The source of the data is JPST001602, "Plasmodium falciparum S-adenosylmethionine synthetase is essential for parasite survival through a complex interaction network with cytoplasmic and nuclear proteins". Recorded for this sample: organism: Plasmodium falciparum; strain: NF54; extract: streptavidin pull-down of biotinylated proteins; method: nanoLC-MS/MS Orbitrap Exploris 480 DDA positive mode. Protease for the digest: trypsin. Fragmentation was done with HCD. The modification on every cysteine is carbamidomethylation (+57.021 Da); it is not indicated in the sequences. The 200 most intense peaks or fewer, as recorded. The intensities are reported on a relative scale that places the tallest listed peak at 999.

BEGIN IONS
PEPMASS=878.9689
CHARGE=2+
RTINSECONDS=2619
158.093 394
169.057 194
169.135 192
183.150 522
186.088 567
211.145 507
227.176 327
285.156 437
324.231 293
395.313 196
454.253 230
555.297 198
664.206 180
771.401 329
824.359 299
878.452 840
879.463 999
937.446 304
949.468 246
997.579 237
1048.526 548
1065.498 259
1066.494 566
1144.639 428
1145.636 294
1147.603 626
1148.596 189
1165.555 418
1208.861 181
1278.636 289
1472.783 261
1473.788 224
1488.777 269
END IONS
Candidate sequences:
1. NAVNDVFLLYNAIYK (fairly confident)
Monoisotopic mass: 1755.9196 Da
Mass error: +2.1 ppm
Bond coverage: 5 of 14
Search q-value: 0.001
Precursor neutral mass: 1755.923 Da
Residues the ladder does not order: N1-A2, N4-V6, Y10-K15
What each peak is: 186.088 (b2+); 285.156 (b3+); 1144.639 (y9+); 158.093 (a2+); 771.401 (y6+); 1145.636 (y9+ M+1); 1472.783 (y12+); 997.579 (y8+); 1473.788 (y12+ M+1)